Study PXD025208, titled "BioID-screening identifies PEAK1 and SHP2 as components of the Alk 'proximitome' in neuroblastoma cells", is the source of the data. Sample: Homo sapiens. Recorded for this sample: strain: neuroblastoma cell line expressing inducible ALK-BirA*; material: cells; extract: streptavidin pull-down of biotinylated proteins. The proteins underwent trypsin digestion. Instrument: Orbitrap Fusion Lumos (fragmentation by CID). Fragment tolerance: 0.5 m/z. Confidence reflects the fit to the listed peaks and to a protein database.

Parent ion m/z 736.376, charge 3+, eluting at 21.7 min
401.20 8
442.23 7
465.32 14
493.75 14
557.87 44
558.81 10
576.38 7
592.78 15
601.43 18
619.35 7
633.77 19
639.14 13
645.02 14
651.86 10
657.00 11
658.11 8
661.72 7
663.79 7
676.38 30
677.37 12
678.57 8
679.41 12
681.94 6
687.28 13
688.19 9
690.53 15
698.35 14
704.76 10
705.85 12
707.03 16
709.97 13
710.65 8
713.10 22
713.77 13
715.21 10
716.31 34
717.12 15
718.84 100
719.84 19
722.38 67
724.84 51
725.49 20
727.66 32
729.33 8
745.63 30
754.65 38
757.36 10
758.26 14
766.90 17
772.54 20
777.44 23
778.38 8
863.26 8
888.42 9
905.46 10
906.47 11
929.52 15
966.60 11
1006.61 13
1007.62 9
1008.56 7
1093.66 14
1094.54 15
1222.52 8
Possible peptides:
- [+304.2071]-HSQSGQGQSTQTGSR[+0.9840]VTR, probability 0.90
Modifications: a TMTpro tag on the N-terminus and citrullination on R15
Formula: C81[13C]7H148N30[15N]2O34
Backbone bonds with an ion: 11 of 17
Protein: Filaggrin-2 (FLG2, Q5D862)
Residues: 1249-1266
Organism: Homo sapiens
Precursor neutral mass: 2206.106 Da
Identified fragments: b8²⁺ at 557.87, b11²⁺ at 716.31, y6 at 676.38, y7 at 777.44, b9²⁺ or y5-H2O at 601.43, b11-H2O²⁺ at 707.03, b6 at 929.52, y10 at 1093.66, b7²⁺ at 493.75, b6²⁺ at 465.32, y9 at 1006.61, y6 isotope at 677.37, b16²⁺ at 966.60, b10²⁺ at 651.86, y8 at 905.46, y9 isotope at 1007.62, y7 isotope at 778.38, b5²⁺ at 401.20, y5 at 619.35, b1 at 442.23